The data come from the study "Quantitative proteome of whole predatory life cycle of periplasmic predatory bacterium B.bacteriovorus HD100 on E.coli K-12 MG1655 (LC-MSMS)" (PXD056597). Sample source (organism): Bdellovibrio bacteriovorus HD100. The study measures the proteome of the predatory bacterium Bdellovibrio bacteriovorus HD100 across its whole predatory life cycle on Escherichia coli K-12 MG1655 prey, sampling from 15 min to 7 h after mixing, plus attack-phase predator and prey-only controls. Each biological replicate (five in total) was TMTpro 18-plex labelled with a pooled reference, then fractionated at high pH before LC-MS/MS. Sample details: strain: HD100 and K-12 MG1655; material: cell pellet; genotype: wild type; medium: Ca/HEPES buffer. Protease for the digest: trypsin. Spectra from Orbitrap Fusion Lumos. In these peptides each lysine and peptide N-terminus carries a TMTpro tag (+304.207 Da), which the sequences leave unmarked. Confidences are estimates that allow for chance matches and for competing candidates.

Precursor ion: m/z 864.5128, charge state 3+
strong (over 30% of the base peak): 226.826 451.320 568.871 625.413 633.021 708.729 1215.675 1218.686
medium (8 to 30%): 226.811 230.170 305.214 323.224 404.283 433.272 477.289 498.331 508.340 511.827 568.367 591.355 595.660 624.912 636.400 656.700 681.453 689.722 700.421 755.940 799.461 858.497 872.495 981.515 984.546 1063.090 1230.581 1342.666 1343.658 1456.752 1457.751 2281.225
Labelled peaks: tag ion = 305.214; y1+ = 451.320; y2+ = 508.340; b5++ = 591.355; y3+ = 636.400; b10++ = 872.495
Leading candidate: SEIKDTINSFLVQGK
Posterior probability: 0.90
Runners-up: none close
Modifications: only the fixed ones
Elemental formula: C98[13C]21H198N22[15N]6O34
Calculated monoisotopic mass: 2590.5152 Da
Error: +0.5 ppm
Explained intensity: 15%
Source protein: Flagellar protein FliL (B9G79_02800, A0A1Z3ND25)
Residues: 156-170